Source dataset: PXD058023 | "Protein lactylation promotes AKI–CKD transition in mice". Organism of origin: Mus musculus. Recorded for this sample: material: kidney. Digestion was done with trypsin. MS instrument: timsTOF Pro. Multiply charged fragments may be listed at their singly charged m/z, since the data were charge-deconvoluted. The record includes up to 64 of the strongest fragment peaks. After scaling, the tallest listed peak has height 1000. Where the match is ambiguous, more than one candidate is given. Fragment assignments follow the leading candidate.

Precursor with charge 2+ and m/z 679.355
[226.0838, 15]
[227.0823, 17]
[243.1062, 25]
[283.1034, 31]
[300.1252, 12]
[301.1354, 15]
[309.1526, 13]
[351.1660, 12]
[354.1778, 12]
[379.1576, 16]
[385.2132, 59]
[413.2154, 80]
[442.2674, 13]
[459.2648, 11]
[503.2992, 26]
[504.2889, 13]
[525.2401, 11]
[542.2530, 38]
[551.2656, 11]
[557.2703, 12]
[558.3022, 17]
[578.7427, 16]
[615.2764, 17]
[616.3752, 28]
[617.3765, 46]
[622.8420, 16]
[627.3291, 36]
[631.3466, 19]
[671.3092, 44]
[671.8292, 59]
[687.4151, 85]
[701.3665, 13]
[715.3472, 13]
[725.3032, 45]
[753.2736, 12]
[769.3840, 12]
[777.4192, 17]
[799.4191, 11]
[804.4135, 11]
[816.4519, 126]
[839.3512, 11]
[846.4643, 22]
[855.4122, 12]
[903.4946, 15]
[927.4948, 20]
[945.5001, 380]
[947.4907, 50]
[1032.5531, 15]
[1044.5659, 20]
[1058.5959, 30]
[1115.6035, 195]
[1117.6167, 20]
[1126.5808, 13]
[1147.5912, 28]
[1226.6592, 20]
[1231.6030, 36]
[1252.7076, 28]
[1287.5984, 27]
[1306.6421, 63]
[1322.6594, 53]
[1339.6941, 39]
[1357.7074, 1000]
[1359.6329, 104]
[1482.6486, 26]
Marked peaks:
ion	m/z
y3 +K[hydroxyisobutyryl]NR	503.2992
y4 +L	616.3752
y5 +A	687.4151
y6 +E	816.4519
y7 +E	945.5001
y8 +I	1058.5959
y9 +G	1115.6035
y9++	558.3022
b2 +NQ	243.1062
b3 +G	300.1252
b4 +I	413.2154
b5 +E	542.2530
b6 +E	671.3092
b8 +AL	855.4122
y6-NH3	799.4191
y7-H2O	927.4948
y10-NH3	1226.6592
b2-NH3	226.0838
b3-NH3	283.1034
b5-NH3	525.2401
b7-NH3	725.3032
precursor	1357.7074
internal LK[hydroxyisobutyryl]N	442.2674
Candidates: {"NQGIEEALK[hydroxyisobutyryl]NR": "85%"}
Modified residues: hydroxyisobutyrylation on K9; Molecular formula: C56H96N18O21; Monoisotopic mass: 1356.6997 Da; Organism: Mus musculus